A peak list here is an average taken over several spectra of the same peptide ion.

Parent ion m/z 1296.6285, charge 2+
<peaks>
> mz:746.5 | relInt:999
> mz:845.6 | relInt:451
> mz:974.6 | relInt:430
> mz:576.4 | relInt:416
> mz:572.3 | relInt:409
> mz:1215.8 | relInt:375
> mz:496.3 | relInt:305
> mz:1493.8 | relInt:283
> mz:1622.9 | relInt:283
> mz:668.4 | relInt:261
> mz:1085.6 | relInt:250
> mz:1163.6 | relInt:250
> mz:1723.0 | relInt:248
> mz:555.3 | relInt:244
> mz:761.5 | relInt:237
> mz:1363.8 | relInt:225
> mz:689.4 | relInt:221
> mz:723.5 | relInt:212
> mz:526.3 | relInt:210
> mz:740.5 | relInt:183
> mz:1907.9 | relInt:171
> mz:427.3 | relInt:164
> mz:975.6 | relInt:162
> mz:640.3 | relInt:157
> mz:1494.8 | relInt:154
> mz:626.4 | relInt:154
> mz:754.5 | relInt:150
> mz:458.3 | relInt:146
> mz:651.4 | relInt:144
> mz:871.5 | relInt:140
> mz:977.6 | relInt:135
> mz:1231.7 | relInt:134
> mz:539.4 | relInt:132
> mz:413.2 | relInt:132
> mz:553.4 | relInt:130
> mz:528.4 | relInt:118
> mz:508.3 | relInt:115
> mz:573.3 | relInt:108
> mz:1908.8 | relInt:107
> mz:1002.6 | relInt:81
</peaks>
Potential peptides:
  NNVEDISVVEMFLQEVGLDEGQK (confident)
Modifications: none | Formula: C111H178N28O41S | Theoretical neutral mass: 2591.2425 Da | Matched intensity: 61% | Residues the ladder does not order: N1-D5, S7-V8, M11-F12, L13-Q14, D19-K23
Fragment annotation:
* 576.4 = y5
* 689.4 = y6
* 746.5 = y7
* 845.6 = y8
* 974.6 = y9
* 1215.8 = y11
* 1493.8 = y13
* 1622.9 = y14
* 1907.9 = y17
* 572.3 = b5
* 871.5 = b8
* 1085.6 = y10-NH3
* 555.3 = b5-NH3
* 668.4 = b6-NH3
* 754.5 = b7-H2O
* 573.3 = b5 13C
* 975.6 = y9 13C
* 1494.8 = y13 13C
* 1908.8 = y17 13C

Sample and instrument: The specimen is from Zea mays. Ions fragmented via HCD. Fragment m/z values are accurate only to about 0.5.